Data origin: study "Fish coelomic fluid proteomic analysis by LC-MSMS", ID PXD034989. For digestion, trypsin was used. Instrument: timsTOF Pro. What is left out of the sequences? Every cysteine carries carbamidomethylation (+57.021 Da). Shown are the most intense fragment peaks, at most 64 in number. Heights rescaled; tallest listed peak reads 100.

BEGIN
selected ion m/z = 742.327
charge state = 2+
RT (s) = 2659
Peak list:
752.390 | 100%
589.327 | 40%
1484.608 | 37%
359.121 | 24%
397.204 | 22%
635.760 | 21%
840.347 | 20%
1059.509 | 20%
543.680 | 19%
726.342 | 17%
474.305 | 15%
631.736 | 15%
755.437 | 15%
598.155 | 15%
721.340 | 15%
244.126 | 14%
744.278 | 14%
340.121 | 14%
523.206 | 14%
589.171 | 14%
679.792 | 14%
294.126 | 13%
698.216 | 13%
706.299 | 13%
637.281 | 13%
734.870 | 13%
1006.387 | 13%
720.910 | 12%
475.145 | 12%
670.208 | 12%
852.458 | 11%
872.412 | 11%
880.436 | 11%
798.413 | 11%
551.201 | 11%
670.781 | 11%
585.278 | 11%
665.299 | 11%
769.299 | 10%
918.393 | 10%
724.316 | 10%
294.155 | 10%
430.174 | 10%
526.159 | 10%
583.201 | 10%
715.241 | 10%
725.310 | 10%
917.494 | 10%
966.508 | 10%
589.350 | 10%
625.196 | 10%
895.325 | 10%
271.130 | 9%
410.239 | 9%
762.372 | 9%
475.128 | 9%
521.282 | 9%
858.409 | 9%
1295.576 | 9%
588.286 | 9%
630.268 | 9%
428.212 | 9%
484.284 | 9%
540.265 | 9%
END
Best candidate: ENDCNVYDLSVR
Estimated probability: 0.90
Other possibilities: none close
Modifications: only the fixed ones
Elemental formula: C60H94N18O24S
Intensity explained: 21%
Bond coverage: 4 of 11
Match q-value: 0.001
Order not fixed by the main ion series: E1-D3, C4-V6, L9-R12
Marked peaks: b3+ 359.121, y4+ 474.305, y5+ 589.327, b6-NH3+ 715.241, y6+ 752.390, b7+ 895.325